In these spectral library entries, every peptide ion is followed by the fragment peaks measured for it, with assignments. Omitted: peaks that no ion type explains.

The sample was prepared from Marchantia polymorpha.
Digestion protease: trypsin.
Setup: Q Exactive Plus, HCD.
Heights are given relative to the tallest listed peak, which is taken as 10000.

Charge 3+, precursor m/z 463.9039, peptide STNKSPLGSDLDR
- mass_to_charge 112.087 h 345 id R-NH3 immonium
- mass_to_charge 117.066 h 309 id internal-GS-CO
- mass_to_charge 143.118 h 4402 id internal-LG-CO
- mass_to_charge 145.061 h 428 id internal-GS
- mass_to_charge 158.092 h 367 id y1-NH3
- mass_to_charge 161.092 h 1747 id a2
- mass_to_charge 171.113 h 1661 id internal-LG
- mass_to_charge 175.119 h 4282 id y1
- mass_to_charge 185.092 h 399 id internal-SP
- mass_to_charge 189.087 h 2130 id b2
- mass_to_charge 203.066 h 438 id internal-SD
- mass_to_charge 243.145 h 1146 id internal-NK
- mass_to_charge 250.626 h 415 id b5-H2O^2
- mass_to_charge 259.633 h 658 id b5^2
- mass_to_charge 273.119 h 462 id y2-NH3
- mass_to_charge 290.145 h 1718 id y2
- mass_to_charge 299.153 h 1924 id b6-H2O^2
- mass_to_charge 308.158 h 1405 id b6^2
- mass_to_charge 322.653 h 551 id y6-H2O^2
- mass_to_charge 330.176 h 559 id internal-NKS
- mass_to_charge 403.230 h 3887 id y3
- mass_to_charge 427.229 h 421 id internal-NKSP
- mass_to_charge 431.224 h 1520 id b4
- mass_to_charge 500.243 h 1626 id b5-H2O
- mass_to_charge 518.256 h 5269 id b5
- mass_to_charge 601.311 h 374 id y11^2
- mass_to_charge 605.289 h 1483 id y5
- mass_to_charge 615.308 h 745 id b6
- mass_to_charge 644.300 h 1311 id y6-H2O
- mass_to_charge 662.310 h 10000 id y6
- mass_to_charge 728.390 h 296 id b7
- mass_to_charge 775.393 h 914 id y7
- mass_to_charge 855.415 h 381 id b9-NH3
- mass_to_charge 872.448 h 2107 id b9
- mass_to_charge 959.479 h 1268 id y9
Confidence: 99%